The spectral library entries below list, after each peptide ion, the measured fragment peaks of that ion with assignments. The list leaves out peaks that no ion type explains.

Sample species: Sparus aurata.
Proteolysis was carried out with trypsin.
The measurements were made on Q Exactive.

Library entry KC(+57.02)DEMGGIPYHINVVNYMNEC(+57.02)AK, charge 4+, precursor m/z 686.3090
200.1362, 20 [y2-H2O+];
201.1203, 16 [y2-NH3+];
378.1786, 31 [y3+];
398.1804, 22 [int PYH];
489.2093, 12 [y4-H2O+];
507.2209, 23 [y4+];
511.2641, 14 [int IPYH];
533.2004, 15 [b4+];
604.2367, 14 [y5-NH3+];
621.2631, 100 [y5+];
625.3061, 30 [int PYHIN];
644.7728, 24 [b11++];
701.3149, 13 [b12++];
701.8161, 14 [b12++ M+1];
724.3739, 34 [int PYHINV];
752.3023, 66 [y6+];
758.3358, 63 [b13++];
758.8369, 64 [b13++ M+1];
778.2817, 69 [b7+];
807.8698, 47 [b14++];
808.3686, 52 [b14++ M+1];
857.4044, 12 [b15++];
857.9051, 15 [b15++ M+1];
891.3649, 44 [b8+];
914.4256, 20 [b16++];
1012.3814, 11 [y8-NH3+];
1029.4062, 63 [y8+];
1151.4790, 14 [b10+]
Posterior probability: 99%

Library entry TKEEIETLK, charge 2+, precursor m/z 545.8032
84.0446, 11 [E-H2O immonium];
84.0810, 21 [K-NH3 immonium];
86.0966, 20 [L/I immonium];
101.1074, 1 [K immonium];
102.0549, 5 [E immonium];
129.1018, 100 [y1-H2O+];
130.0858, 8 [y1-NH3+];
147.1121, 15 [y1+];
187.1430, 1 [int TL-CO];
212.1384, 6 [b2-H2O+];
213.0859, 2 [int ET-H2O];
213.1224, 3 [b2-NH3+];
215.1378, 3 [int TL];
230.1489, 15 [b2+];
231.0965, 2 [int ET];
240.1331, 2 [int KE-H2O];
243.1332, 3 [int EI];
258.1432, 2 [int KE];
259.0915, 3 [int EE];
260.1956, 5 [y2+];
326.1697, 2 [int IET-H2O];
341.1802, 2 [b3-H2O+];
344.1792, 2 [int IET];
354.1641, 2 [int EEI-H2O];
359.1904, 5 [b3+];
361.2426, 8 [y3+];
372.1743, 2 [int EEI];
387.1865, 2 [int KEE];
472.2750, 2 [y4-H2O+];
486.7642, 3 [y8-NH3++];
490.2849, 5 [y4+];
495.2771, 10 [y8++];
536.7947, 3 [parent-H2O++];
603.3683, 6 [y5+];
714.4028, 2 [y6-H2O+];
732.4098, 9 [y6+];
843.4417, 6 [y7-H2O+];
861.4518, 33 [y7+]
Posterior probability: 99%

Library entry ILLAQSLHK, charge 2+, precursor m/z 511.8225
84.0447, 9 [Q-NH3 immonium];
84.0811, 33 [K-NH3 immonium];
86.0968, 100 [L/I immonium];
101.0711, 10 [Q immonium];
101.1075, 3 [K immonium];
110.0713, 11 [H immonium];
129.1020, 34 [y1-H2O+];
130.0860, 8 [y1-NH3+];
147.1123, 16 [y1+];
199.1799, 29 [a2+];
227.1746, 15 [b2+];
266.1608, 2 [y2-H2O+];
284.1709, 6 [y2+];
484.2865, 3 [y4+];
683.3809, 8 [y6+];
796.4665, 11 [y7+];
909.5489, 2 [y8+]
Posterior probability: 99%